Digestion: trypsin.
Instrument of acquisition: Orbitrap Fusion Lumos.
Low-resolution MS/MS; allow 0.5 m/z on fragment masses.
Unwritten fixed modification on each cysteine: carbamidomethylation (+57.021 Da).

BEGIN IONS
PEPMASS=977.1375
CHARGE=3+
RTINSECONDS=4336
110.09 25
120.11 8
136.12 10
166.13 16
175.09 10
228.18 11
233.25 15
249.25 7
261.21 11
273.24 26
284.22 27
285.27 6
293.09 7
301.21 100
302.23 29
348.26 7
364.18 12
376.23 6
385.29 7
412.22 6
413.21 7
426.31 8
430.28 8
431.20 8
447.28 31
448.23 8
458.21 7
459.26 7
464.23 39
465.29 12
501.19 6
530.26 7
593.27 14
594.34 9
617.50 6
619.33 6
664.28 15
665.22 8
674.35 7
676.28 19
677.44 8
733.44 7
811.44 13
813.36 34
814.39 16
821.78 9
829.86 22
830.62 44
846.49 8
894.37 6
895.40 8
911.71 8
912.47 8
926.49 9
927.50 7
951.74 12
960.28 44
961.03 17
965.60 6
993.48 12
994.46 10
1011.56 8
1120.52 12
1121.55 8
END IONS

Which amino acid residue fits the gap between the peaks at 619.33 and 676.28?
Spacing 56.95 -> glycine (G), residue mass 57.02.

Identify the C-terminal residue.
Arginine, symbol R.

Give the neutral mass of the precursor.
2928.391 Da, obtained as 3 × (m/z − 1.00728).

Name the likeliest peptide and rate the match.
YHYEAFTVPYPTLNLGHIHGGDASNR (confident)

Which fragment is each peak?
110.09  immonium H
120.11  immonium F
136.12  immonium Y
175.09  y1
273.24  a2
301.21  b2
376.23  y3
430.28  y4-NH3
447.28  y4
448.23  y4 isotope
464.23  b3
465.29  b3 isotope
593.27  b4
617.50  y12 2+
619.33  y6
664.28  b5
665.22  b5 isotope
674.35  y13 2+
676.28  y7
677.44  y7 isotope
811.44  b6
813.36  y8
814.39  y8 isotope
829.86  y16 2+
894.37  b7-H2O
911.71  y17 2+
912.47  b7
926.49  y9
960.28  y18 2+
993.48  b8-H2O or b17-H2O 2+
1011.56  b8
1120.52  y11
1121.55  y11 isotope

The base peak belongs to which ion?
The ion at m/z 301.21 is b2, corresponding to the first 2 residues (YH), charge 1+.

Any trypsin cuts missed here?
No missed sites.

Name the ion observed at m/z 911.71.
The ion y17 2+ accounts for m/z 911.71: the last 17 residues (YPTLNLGHIHGGDASNR), charge 2+.